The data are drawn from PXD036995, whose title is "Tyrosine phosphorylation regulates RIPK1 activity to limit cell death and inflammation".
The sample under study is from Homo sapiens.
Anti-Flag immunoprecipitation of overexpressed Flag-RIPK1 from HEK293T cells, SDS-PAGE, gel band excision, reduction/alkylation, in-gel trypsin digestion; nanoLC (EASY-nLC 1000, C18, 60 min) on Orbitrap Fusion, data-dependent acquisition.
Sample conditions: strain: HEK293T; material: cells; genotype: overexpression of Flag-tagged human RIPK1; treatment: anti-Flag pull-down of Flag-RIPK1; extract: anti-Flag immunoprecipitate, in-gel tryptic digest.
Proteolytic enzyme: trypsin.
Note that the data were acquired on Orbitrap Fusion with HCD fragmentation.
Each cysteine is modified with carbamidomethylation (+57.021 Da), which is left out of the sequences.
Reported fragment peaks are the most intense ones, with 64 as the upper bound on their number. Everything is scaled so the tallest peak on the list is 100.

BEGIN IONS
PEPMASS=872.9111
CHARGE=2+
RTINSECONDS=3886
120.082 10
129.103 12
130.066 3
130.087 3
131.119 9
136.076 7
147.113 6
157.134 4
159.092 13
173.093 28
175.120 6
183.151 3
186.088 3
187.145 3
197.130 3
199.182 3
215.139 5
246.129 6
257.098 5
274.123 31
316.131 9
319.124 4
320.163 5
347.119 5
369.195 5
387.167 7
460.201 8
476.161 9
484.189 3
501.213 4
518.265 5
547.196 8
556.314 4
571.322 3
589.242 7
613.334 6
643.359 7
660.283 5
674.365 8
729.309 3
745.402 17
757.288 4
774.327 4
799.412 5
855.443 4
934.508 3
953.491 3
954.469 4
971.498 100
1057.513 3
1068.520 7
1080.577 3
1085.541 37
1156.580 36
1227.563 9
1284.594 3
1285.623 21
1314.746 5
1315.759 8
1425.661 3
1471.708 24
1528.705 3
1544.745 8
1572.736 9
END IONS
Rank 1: LCWEANPEARPTFPG
Assignment confidence: secure
Mods: only the fixed ones
Chemical formula: C78H113N21O23S
Theoretical neutral mass: 1743.8039 Da
Intensity explained: 76%
From protein: Receptor-interacting serine/threonine-protein kinase 1 (RIPK1, Q13546)
Position in protein: 266-280
Specificity: one end was not made by the enzyme
Stretches of unproven order: L1-C2, P7-E8, P11-T12, P14-G15
Peak identities:
120.082 imm F
159.092 imm W
173.093 y2
186.088 AN internal
246.129 a2
274.123 b2
316.131 WE internal
319.124 CW-CO internal
320.163 y3
347.119 CW internal
387.167 WEA internal
460.201 b3
476.161 CWE internal
501.213 WEAN internal
518.265 y5
547.196 CWEA internal
589.242 b4
660.283 b5
674.365 y6
745.402 y7
774.327 b6
953.491 y9-H2O
954.469 y9-NH3
971.498 y9
1068.520 y10-NH3
1085.541 y10
1156.580 y11
1227.563 b10
1285.623 y12
1425.661 b12
1471.708 y13
1544.745 a13
1572.736 b13